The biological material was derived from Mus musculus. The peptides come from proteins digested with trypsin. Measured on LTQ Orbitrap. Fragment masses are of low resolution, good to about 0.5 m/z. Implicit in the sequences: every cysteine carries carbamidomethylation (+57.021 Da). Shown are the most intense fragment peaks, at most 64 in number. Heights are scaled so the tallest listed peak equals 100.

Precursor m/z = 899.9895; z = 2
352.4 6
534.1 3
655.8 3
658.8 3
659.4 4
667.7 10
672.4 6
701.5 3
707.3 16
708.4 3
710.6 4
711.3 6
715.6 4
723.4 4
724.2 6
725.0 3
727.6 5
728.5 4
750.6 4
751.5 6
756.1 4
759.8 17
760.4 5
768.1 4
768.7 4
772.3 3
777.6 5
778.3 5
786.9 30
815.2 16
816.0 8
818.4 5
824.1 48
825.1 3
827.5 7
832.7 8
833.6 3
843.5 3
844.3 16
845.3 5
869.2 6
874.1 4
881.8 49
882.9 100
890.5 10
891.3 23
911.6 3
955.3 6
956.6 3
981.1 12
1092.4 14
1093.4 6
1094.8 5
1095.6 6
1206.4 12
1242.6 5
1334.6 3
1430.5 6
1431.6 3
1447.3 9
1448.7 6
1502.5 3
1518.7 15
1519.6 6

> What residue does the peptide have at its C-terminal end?
Lysine [K].

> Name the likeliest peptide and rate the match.
LITQTFNHHNQLAQK[Label:13C(6)]
How sure: confident, 99%

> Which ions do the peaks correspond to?
mz,ion
707.3,y6+
844.3,y7+
981.1,y8+
1095.6,y9+
1242.6,y10+
672.4,y11++
786.9,y13++
843.5,y14++
818.4,b7+
955.3,b8+
1092.4,b9+
1206.4,b10+
1334.6,b11+
667.7,b11++
1447.3,b12+
1518.7,b13+
759.8,b13++
824.1,b14++
1430.5,b12-NH3+
708.4,y6+ isotope
845.3,y7+ isotope
1093.4,b9+ isotope
1431.6,b12-NH3+ isotope
1519.6,b13+ isotope

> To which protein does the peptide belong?
Nuclear migration protein nudC (Nudc, O35685), residues 54 to 68.

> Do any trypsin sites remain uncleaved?
None.

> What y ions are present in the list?
y6, y7, y8, y9, y10, y11, y13 and y14.

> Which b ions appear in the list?
b7, b8, b9, b10, b11, b12, b13 and b14.